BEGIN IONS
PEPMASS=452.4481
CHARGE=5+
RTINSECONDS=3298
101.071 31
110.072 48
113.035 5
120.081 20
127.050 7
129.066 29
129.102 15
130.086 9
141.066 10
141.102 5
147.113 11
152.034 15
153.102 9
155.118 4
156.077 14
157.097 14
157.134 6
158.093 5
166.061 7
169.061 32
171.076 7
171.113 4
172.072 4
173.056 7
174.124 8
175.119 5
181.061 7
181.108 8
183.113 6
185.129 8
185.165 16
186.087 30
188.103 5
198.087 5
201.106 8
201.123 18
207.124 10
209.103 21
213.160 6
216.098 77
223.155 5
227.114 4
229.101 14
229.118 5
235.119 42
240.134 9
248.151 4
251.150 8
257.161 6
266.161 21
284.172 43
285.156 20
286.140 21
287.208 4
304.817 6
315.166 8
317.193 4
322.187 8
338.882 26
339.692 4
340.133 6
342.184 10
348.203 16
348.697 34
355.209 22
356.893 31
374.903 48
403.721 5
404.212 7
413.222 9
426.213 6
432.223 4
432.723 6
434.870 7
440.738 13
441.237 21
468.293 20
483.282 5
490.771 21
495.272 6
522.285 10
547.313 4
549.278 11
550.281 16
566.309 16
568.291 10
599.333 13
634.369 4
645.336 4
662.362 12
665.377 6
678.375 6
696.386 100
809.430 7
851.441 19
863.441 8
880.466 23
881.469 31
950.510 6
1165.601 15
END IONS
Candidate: TNVPHIFAIGDIVGQPMLAHK
Estimated confidence: 0.99
Not ruled out: none close
Precursor error: -0.0 ppm; Cleavages seen: 15 of 20; Protein: Dihydrolipoyl dehydrogenase (lpdA, P0A9P2); Protein positions: 303-323; Observed mass: 2257.204 Da; Order not fixed by the main ion series: T1-N2, P4-H5, I9-D11, G14-Q15
Marked peaks:
101.071: immonium Q
110.072: immonium H
120.081: immonium F
129.102: y1-H2O
130.086: y1-NH3
147.113: y1
157.097: int(VG)
157.134: int(AI-CO)
158.093: int(GQ-CO)
171.113: int(IG)
173.056: int(GD)
181.108: int(AH-CO)
185.129: int(AI)
185.165: int(IV-CO)
186.087: int(GQ)
188.103: a2
198.087: b2-H2O
201.106: int(PM-CO)
201.123: int(DI-CO)
207.124: int(PH-CO)
209.103: int(AH)
213.160: int(IV)
216.098: b2
223.155: int(HI-CO)
229.101: int(PM)
229.118: int(DI)
235.119: int(PH)
251.150: int(HI)
266.161: y2-H2O
284.172: y2
285.156: int(VGQ)
286.140: int(IGD)
315.166: b3
322.187: int(LAH)
342.184: int(PML)
348.203: int(PHI)
348.697: y6++
355.209: y3
404.212: y7-NH3++
413.222: int(PMLA)
432.223: b8-NH3++
432.723: y8-NH3++
440.738: b8++
441.237: y8++
468.293: y4
490.771: y9++
495.272: int(PHIF)
547.313: y10++
549.278: b5
550.281: int(PMLAH)
566.309: int(PHIFA)
599.333: y5
634.369: a6
645.336: b6-NH3
662.362: b6
696.386: y6
809.430: b7
863.441: b8-NH3
880.466: b8
881.469: y8
1165.601: b11

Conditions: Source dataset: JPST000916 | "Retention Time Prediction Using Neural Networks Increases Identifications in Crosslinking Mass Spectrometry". The sample was prepared from Escherichia coli. The study develops a neural network (xiRT) to predict chromatographic retention times of crosslinked peptides and uses them to rescore crosslink identifications. Data come from a DSS-crosslinked E. coli lysate separated by SEC, SCX, hSAX and reversed-phase chromatography, and from a crosslinked Fanconi anaemia monoubiquitin ligase complex separated by SCX and reversed phase. Sample details: strain: K-12 BW25113; material: cell lysate (soluble high molecular weight proteome); treatment: crosslinked with disuccinimidyl suberate; extract: SEC fractions pooled, SCX and hSAX fractionation; fraction: SCX 18, hSAX 10. The proteins had been digested by trypsin. Recorded on Q Exactive.